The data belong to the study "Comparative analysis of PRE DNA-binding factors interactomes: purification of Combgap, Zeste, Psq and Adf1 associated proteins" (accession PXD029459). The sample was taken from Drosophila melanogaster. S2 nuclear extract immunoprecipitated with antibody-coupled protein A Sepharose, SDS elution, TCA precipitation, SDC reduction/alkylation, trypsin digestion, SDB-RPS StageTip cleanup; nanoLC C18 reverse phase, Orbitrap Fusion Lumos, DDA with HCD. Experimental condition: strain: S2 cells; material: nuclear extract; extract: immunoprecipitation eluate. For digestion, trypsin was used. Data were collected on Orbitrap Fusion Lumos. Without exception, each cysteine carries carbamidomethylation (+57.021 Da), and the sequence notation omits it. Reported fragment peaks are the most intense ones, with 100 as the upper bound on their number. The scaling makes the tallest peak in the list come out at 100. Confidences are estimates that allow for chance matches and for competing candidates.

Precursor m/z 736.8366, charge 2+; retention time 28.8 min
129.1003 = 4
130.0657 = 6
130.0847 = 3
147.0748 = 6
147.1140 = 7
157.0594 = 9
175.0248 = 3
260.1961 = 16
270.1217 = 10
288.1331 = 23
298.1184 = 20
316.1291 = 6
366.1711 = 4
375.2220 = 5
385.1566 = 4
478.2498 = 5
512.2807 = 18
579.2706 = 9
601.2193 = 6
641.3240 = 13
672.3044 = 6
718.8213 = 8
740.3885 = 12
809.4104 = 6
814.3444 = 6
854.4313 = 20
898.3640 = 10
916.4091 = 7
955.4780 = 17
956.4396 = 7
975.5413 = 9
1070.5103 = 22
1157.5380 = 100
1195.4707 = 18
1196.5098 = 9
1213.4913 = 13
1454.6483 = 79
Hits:
1) EWSDTNVQ(+0.98)HDIK [near certain]
Mass error: +0.5 ppm; Share of listed intensity explained: 67%; Protein: Endoplasmic reticulum chaperone BiP (Hsc70-3, P29844); Protein's organism: Drosophila melanogaster; Measured neutral mass: 1471.659 Da
Explained peaks:
129.1003 y1-H2O
130.0847 y1-NH3
147.1140 y1
260.1961 y2
288.1331 a2
298.1184 b2-H2O
316.1291 b2
375.2220 y3
385.1566 b3-H2O
478.2498 y8++
512.2807 y4
579.2706 y10++
601.2193 b5-H2O
641.3240 y5
672.3044 y11++
740.3885 y6
814.3444 b7-H2O
854.4313 y7
955.4780 y8
1070.5103 y9
1157.5380 y10
1195.4707 b10-H2O
1213.4913 b10